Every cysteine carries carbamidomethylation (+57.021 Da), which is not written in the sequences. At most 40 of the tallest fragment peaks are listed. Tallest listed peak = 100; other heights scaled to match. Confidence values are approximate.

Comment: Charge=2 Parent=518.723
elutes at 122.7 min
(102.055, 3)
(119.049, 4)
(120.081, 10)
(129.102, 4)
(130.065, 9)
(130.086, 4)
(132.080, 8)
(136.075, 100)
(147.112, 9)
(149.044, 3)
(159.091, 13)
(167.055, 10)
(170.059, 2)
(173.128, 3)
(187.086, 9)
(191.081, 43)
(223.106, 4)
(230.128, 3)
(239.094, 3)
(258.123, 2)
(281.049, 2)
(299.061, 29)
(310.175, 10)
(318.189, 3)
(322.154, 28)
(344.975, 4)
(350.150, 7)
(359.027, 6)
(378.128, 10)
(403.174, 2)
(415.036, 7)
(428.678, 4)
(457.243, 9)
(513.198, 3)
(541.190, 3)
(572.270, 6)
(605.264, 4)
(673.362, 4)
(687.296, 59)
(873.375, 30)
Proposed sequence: YWN[+0.9840]DFYK
Probability correct: 0.99
Modifications: deamidation on N3; Calculated mass: 1035.4338 Da; Intensity explained: 64%; Bonds covered: 6 of 6
Assignments:
(102.055, 3) <unknown>
(119.049, 4) <unknown>
(120.081, 10) <imm F>
(129.102, 4) <y(1)-H2O>
(130.065, 9) <unknown>
(130.086, 4) <y(1)-NH3>
(132.080, 8) <unknown>
(136.075, 100) <imm Y>
(147.112, 9) <y(1)>
(149.044, 3) <unknown>
(159.091, 13) <imm W>
(167.055, 10) <unknown>
(170.059, 2) <unknown>
(173.128, 3) <unknown>
(187.086, 9) <unknown>
(191.081, 43) <unknown>
(223.106, 4) <unknown>
(230.128, 3) <unknown>
(239.094, 3) <unknown>
(258.123, 2) <unknown>
(281.049, 2) <unknown>
(299.061, 29) <unknown>
(310.175, 10) <y(2)>
(318.189, 3) <unknown>
(322.154, 28) <a(2)>
(344.975, 4) <unknown>
(350.150, 7) <b(2)>
(359.027, 6) <unknown>
(378.128, 10) <int N[+0.9840]DF>
(403.174, 2) <unknown>
(415.036, 7) <unknown>
(428.678, 4) <y(6)-NH3^2>
(457.243, 9) <y(3)>
(513.198, 3) <unknown>
(541.190, 3) <int N[+0.9840]DFY>
(572.270, 6) <y(4)>
(605.264, 4) <unknown>
(673.362, 4) <unknown>
(687.296, 59) <y(5)>
(873.375, 30) <y(6)>

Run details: organism=Homo sapiens. The sample: material: cells; strain: 143B.TK- and its rho0 derivative (mixed); method: SILAC labelling, Q Exactive; silac mix: rho0 cells versus parental 143B.TK- cells; fraction: pH 3. The digest was prepared with trypsin. Fragmentation was done with HCD.